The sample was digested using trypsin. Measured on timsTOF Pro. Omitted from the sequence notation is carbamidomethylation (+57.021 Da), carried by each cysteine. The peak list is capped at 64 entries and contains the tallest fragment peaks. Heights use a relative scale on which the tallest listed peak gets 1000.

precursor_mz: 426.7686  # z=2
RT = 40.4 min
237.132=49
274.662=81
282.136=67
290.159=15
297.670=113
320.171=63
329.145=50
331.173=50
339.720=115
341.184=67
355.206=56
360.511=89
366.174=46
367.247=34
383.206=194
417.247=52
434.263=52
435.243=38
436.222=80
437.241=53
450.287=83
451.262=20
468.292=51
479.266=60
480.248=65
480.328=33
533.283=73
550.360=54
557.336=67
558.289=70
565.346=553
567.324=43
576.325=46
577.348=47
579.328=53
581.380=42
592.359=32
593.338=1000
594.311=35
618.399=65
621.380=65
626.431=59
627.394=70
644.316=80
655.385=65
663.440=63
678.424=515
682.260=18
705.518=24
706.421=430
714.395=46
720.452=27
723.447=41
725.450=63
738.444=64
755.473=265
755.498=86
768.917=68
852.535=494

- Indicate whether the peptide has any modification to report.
  Nope.

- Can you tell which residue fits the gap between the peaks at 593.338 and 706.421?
  The gap equals 113.083 and corresponds to leucine or isoleucine (L/I), which has a residue mass of 113.084.

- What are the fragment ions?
  - y(5)+, 626.43
- y(6)+ +E, 755.47
- b(3)+ +PER, 383.21
- b(5)+ +PL, 593.34
- b(6)+ +I, 706.42
- y(6)-NH3+, 738.44
- b(3)-NH3+, 366.17
- a(3)+, 355.21
- a(5)+, 565.35
- a(6)+, 678.42
- RPLI internal, 480.33

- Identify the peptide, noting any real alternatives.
  PERPLIK (prob. 0.99)

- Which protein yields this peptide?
  Coproporphyrinogen-III oxidase (SAMN05444388_105287, A0A1M5PB90), residues 100 to 106.

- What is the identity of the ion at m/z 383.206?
  Identity of m/z 383.206: b(3)+ - the first 3 residues (PER), charge 1+.

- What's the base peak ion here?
  The peak at m/z 593.338 is the ion b(5)+, which here means the first 5 residues (PERPL), charge 1+.